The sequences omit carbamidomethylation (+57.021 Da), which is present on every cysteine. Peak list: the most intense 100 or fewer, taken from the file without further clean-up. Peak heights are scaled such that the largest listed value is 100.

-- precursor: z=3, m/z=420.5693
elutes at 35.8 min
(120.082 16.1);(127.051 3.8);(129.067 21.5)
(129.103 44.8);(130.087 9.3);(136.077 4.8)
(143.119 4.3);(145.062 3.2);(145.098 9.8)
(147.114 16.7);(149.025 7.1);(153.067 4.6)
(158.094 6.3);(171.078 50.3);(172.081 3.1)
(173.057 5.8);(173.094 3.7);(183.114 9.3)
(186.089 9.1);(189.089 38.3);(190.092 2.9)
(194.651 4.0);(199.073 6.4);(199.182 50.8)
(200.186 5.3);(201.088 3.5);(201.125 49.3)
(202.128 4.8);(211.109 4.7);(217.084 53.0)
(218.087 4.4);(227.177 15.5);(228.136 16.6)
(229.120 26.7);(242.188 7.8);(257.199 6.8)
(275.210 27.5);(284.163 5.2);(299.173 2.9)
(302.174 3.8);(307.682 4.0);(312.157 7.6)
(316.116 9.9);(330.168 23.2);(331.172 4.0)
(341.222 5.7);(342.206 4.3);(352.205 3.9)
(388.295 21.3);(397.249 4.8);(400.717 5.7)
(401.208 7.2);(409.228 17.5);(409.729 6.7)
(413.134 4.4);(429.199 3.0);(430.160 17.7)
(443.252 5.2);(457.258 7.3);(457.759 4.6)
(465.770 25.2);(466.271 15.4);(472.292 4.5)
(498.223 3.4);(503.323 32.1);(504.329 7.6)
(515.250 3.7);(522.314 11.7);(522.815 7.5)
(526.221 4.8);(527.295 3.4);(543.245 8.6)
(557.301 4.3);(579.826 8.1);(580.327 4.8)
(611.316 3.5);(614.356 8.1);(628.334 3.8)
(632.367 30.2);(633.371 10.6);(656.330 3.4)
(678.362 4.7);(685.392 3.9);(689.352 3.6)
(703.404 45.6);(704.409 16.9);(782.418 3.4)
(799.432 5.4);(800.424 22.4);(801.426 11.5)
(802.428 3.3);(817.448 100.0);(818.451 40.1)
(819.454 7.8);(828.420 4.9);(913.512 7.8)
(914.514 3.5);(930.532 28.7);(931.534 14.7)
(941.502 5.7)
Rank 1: TDLLNAEDIKK
Reliability: almost certain
Other contenders: none in contention
Mods: none | Elemental formula: C54H94N14O20 | Calculated mass: 1258.6769 Da | Protein match: Parvalbumin alpha (PVALB, P20472) | Stretches of unproven order: none
Peak assignments: 129.103 [y1-H2O] | 130.087 [y1-NH3] | 147.114 [y1] | 158.094 [internal NA-CO] | 173.094 [internal AE-CO] | 186.089 [internal NA] | 189.089 [a2] | 190.092 [a2 13C] | 194.651 [y3++] | 199.073 [b2-H2O] | 199.182 [internal LL-CO] | 200.186 [internal LL-CO 13C] | 201.088 [internal AE] | 201.125 [internal DL-CO] | 202.128 [internal DL-CO 13C] | 217.084 [b2] | 218.087 [b2 13C] | 227.177 [internal LL] | 228.136 [internal LN] | 229.120 [internal DL] | 242.188 [internal IK] | 257.199 [y2-H2O] | 275.210 [y2] | 299.173 [internal LNA] | 302.174 [a3] | 307.682 [y5-H2O++] | 312.157 [b3-H2O] | 316.116 [internal AED] | 330.168 [b3] | 331.172 [b3 13C] | 341.222 [internal LLN] | 342.206 [internal DLL] | 352.205 [y6++] | 388.295 [y3] | 400.717 [y7-NH3++] | 409.228 [y7++] | 409.729 [y7++ 13C] | 429.199 [internal AEDI] | 430.160 [internal NAED] | 443.252 [b4] | 457.258 [y8-NH3++] | 457.759 [y8-NH3++ 13C] | 465.770 [y8++] | 466.271 [y8++ 13C] | 503.323 [y4] | 504.329 [y4 13C] | 522.314 [y9++] | 522.815 [y9++ 13C] | 557.301 [b5] | 579.826 [y10++] | 580.327 [y10++ 13C] | 614.356 [y5-H2O] | 628.334 [b6] | 632.367 [y5] | 633.371 [y5 13C] | 685.392 [y6-H2O] | 703.404 [y6] | 704.409 [y6 13C] | 799.432 [y7-H2O] | 800.424 [y7-NH3] | 801.426 [y7-NH3 13C] | 802.428 [y7-NH3 13C2] | 817.448 [y7] | 818.451 [y7 13C] | 819.454 [y7 13C2] | 913.512 [y8-NH3] | 914.514 [y8-NH3 13C] | 930.532 [y8] | 931.534 [y8 13C]

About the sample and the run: The sample was sourced from Homo sapiens. Tandem mass spectra were obtained by HCD.